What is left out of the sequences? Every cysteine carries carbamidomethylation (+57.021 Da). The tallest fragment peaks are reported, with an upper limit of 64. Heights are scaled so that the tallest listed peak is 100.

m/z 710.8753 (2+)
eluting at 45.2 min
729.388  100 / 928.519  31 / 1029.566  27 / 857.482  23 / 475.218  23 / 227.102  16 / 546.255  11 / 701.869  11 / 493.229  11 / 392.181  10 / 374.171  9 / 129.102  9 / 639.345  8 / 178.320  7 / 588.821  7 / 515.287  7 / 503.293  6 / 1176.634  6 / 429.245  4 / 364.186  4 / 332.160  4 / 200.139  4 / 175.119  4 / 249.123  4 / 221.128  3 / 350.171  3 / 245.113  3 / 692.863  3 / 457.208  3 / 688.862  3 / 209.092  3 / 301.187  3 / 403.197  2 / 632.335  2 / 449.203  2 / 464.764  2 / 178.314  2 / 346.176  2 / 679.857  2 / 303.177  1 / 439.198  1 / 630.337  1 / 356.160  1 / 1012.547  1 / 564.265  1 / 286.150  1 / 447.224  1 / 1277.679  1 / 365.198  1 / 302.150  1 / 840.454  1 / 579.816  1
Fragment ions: 175.119 y1, 303.177 y2, 503.293 y4, 632.335 y5, 729.388 y6, 365.198 y6++, 857.482 y7, 429.245 y7++, 928.519 y8, 464.764 y8++, 1029.566 y9, 515.287 y9++, 1176.634 y10, 588.821 y10++, 1277.679 y11, 639.345 y11++, 245.113 b2, 392.181 b3, 493.229 b4, 564.265 b5, 286.150 y2-NH3, 840.454 y7-NH3, 1012.547 y9-NH3, 579.816 y10-H2O++, 630.337 y11-H2O++, 227.102 b2-H2O, 374.171 b3-H2O, 475.218 b4-H2O, 546.255 b5-H2O, 364.186 a3, 701.869 parent-H2O++, 200.139 int. AK, 221.128 int. TF-CO, 249.123 int. TF, 301.187 int. TAK, 332.160 int. TFT-H2O, 350.171 int. TFT
Leading candidate: (ac)-TTFTAKPETVQR (firm, 99%)
Modified residues: acetylation on the N-terminus | Formula: C62H101N17O21 | Precursor mass error: +0.2 ppm | Matched intensity: 89% | Backbone bonds with an ion: 10 of 11 | Residues the ladder does not order: T9-V10

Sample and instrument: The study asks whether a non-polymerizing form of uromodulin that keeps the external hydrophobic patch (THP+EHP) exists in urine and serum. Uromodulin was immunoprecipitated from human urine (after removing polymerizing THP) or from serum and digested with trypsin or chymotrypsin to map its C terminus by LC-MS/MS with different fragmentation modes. Recorded for this sample: organism: Homo sapiens; method: Orbitrap Fusion Lumos, trypsin digest, EThcD. Enzymatic digestion was performed using trypsin. Fragmented using HCD.